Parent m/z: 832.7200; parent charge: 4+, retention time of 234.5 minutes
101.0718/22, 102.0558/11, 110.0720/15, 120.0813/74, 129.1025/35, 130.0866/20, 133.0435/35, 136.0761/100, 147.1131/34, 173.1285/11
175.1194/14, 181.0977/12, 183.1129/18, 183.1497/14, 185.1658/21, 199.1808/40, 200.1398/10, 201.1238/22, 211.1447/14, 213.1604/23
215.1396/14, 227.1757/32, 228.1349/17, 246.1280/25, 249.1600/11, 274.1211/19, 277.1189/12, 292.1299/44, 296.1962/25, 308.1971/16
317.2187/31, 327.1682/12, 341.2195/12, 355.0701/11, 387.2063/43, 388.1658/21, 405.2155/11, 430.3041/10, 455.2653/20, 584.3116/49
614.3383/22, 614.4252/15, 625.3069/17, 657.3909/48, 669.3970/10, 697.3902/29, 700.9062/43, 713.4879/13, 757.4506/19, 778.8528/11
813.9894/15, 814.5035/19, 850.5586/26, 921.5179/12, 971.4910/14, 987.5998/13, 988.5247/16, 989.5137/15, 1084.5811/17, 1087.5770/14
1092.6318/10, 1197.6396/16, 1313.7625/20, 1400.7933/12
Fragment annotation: 101.0718 -> imm(Q); 102.0558 -> imm(E); 110.0720 -> imm(H); 120.0813 -> imm(F); 129.1025 -> y1-H2O; 130.0866 -> y1-NH3; 133.0435 -> imm(C(cam)); 136.0761 -> imm(Y); 147.1131 -> y1; 173.1285 -> LS-CO internal; 183.1129 -> LS-H2O internal; 183.1497 -> PL-CO internal; 185.1658 -> VL-CO internal; 199.1808 -> a2; 200.1398 -> IN-CO internal; 201.1238 -> LS internal; 211.1447 -> PL internal; 213.1604 -> VL internal; 227.1757 -> b2; 228.1349 -> IN internal; 246.1280 -> LC[+57.0215]-CO internal; 274.1211 -> LC[+57.0215] internal; 277.1189 -> FE internal; 308.1971 -> PPL internal; 317.2187 -> y3; 327.1682 -> PTQ internal; 387.2063 -> b3; 388.1658 -> C[+57.0215]IN internal; 430.3041 -> y4; 455.2653 -> PPLF internal; 584.3116 -> PPLFE internal; 614.3383 -> b5; 614.4252 -> y6; 657.3909 -> y12^2; 697.3902 -> PPLFEI internal; 700.9062 -> y13^2; 713.4879 -> y7; 757.4506 -> y14^2; 813.9894 -> y15^2; 850.5586 -> y8; 921.5179 -> b8; 987.5998 -> y9; 1197.6396 -> b10; 1313.7625 -> y12; 1400.7933 -> y13
Suggested sequence: LLC[+57.0215]INPPLFEIYQ[+0.9840]VLLSPTQHHVALIGIK (tentative); alternatively LLC[+57.0215]INPPLFEIYQVLLSPTQHHVALIGIK picked at isotope +1 (speculative)
Protein's organism: Homo sapiens; Neutral mass: 3326.851 Da

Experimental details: Sample origin: Homo sapiens. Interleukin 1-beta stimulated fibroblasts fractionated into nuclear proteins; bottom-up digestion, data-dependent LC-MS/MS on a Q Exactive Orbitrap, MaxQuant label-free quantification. Sample conditions: material: fibroblast cells; treatment: interleukin 1-beta; extract: nuclear protein fraction; method: data-dependent LC-MS/MS, Q Exactive, label-free. Peptides were produced with trypsin as the protease. Precursors were fragmented using HCD.